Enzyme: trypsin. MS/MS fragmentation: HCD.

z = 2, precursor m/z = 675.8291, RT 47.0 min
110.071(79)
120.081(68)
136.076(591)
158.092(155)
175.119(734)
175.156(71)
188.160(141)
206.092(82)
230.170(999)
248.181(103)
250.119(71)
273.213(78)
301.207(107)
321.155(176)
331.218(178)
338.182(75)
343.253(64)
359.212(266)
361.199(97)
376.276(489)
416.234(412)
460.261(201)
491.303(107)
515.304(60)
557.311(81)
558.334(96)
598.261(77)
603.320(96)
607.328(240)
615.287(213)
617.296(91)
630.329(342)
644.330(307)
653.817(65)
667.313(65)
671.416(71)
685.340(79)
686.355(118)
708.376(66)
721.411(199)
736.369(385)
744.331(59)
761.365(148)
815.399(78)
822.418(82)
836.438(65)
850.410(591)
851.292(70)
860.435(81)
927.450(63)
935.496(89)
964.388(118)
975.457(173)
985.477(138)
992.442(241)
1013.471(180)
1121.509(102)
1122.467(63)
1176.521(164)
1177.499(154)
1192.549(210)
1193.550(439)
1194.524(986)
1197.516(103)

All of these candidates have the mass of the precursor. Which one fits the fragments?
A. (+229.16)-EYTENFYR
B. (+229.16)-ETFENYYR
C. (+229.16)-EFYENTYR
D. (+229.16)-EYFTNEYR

Select B ((+229.16)-ETFENYYR).

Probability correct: 99%
Ions assigned: [(120.081, "immonium F"), (136.076, "immonium Y"), (158.092, "y1-NH3+"), (175.119, "y1+"), (230.170, "whole tag"), (321.155, "y2-NH3+"), (331.218, "a1+"), (338.182, "y2+"), (359.212, "b1+"), (460.261, "b2+"), (598.261, "y4-NH3+"), (607.328, "b3+"), (615.287, "y4+"), (667.313, "prec-NH3++"), (708.376, "a4+"), (736.369, "b4+"), (744.331, "y5+"), (822.418, "a5+"), (850.410, "b5+"), (985.477, "a6+"), (992.442, "y7+"), (1013.471, "b6+")]
Probable second peptide in the scan: (+229.16)-ADVDMVDK(+229.16) (2+, m/z 675.87): y1+ 376.276, b2+ 416.234, y2+ 491.303, b3+ 515.304, b4+ 630.329, y4+ 721.411, b5+ 761.365, y5+ 836.438, b6+ 860.435, b7+ 975.457